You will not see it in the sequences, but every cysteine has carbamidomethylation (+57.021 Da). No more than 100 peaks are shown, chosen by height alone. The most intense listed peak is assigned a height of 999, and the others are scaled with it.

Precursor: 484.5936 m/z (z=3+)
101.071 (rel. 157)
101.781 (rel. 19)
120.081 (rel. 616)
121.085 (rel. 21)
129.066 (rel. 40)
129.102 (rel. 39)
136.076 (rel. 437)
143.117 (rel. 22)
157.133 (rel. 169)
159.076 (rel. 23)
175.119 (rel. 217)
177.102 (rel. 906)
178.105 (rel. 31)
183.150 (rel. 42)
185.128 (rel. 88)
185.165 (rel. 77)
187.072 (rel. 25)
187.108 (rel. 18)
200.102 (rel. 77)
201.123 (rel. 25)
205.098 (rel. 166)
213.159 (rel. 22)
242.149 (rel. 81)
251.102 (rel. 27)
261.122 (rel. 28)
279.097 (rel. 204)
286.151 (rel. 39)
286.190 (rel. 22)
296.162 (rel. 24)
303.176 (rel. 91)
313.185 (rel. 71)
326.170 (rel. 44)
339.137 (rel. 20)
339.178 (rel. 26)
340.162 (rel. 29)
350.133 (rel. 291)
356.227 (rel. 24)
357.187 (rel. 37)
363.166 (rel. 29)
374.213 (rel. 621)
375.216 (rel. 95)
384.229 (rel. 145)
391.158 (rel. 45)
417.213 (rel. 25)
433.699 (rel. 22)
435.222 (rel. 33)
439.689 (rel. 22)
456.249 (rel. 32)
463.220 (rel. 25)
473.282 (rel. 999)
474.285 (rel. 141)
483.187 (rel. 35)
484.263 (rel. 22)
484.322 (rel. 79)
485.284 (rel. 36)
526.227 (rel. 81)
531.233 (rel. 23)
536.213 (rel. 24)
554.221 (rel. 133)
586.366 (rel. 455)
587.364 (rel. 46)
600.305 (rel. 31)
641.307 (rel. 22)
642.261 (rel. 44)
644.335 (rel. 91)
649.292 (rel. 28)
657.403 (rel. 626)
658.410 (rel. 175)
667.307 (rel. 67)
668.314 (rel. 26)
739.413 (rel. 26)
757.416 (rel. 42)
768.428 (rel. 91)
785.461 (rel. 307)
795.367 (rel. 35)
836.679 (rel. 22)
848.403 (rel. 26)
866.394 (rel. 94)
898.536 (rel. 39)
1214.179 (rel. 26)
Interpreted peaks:
175.119: y1 +R
303.176: y2 +Q
374.213: y3 +A
473.282: y4 +V
586.366: y5 +L
657.403: y6 +A
785.461: y7 +Q
898.536: y8 +I
205.098: b2 +GF
554.221: b5 +YDA
667.307: b6 +I
795.367: b7 +Q
866.394: b8 +A
286.151: y2-NH3
357.187: y3-NH3
768.428: y7-NH3
536.213: b5-H2O
649.292: b6-H2O
177.102: a2
340.162: a3
526.227: a5
157.133: internal AI-CO
159.076: internal DA-CO
185.128: internal AI
185.165: internal LV-CO
187.072: internal DA
200.102: internal QA
213.159: internal LV
242.149: internal IQ
251.102: internal YD-CO
279.097: internal YD
313.185: internal AIQ
350.133: internal YDA
463.220: internal YDAI
101.071: immonium Q
120.081: immonium F
136.076: immonium Y
121.085: immonium F M+1
178.105: a2 M+1
375.216: y3 M+1
474.285: y4 M+1
658.410: y6 M+1
668.314: b6 M+1
Best hit: GFYDAIQALVAQR (high, 99%)
Molecular formula: C66H102N18O19; Precursor error: +1.4 ppm; Bonds covered: 9 of 12; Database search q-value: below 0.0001; Species: Escherichia coli; Neutral mass: 1450.759 Da

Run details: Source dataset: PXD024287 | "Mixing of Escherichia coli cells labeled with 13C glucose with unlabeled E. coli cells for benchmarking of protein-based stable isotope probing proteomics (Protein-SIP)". Sample origin: Escherichia coli. Enzymatic digestion was performed using trypsin. The instrument in this experiment was Q Exactive Plus; ions were fragmented by HCD.